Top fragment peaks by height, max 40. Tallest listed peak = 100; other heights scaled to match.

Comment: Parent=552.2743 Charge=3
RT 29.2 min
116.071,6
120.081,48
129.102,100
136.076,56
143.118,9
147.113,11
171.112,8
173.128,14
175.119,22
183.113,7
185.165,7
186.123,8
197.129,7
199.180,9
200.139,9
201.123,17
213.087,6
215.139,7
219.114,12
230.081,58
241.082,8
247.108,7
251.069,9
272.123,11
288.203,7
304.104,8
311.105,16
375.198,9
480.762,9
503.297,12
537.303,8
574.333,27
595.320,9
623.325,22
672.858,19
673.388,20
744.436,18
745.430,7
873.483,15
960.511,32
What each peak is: y1 +R (175.119) | y3 +AE (375.198) | y4 +K (503.297) | y5 +A (574.333) | y6 +V (673.388) | y7 +A (744.436) | y8 +E (873.483) | y9 +S (960.511) | y9++ (480.762) | y10++ +I (537.303) | y12++ +GD (623.325) | y13++ +V (672.858) | b2 +YM[Oxidation] (311.105) | b2-CH4SO (247.108) | internal-AV-CO (143.118) | internal-AV (171.112) | internal-IS-CO (173.128) | internal-IS-H2O (183.113) | internal-AK (200.139) | internal-IS (201.123) | internal-VGD (272.123) | immonium Y (136.076)
Shortlist:
1. YM[Oxidation]VGDISEAVAKAER (confidence 0.99)
Mods: oxidation on M2; Molecular formula: C70H115N19O25S; Cleavage: one end was not made by the enzyme

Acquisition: The specimen is from Pocillopora acuta. Sample conditions: material: whole larvae (pool of 10); time: planula larva. Digest: trypsin. Run on Q Exactive HF, fragmented with HCD.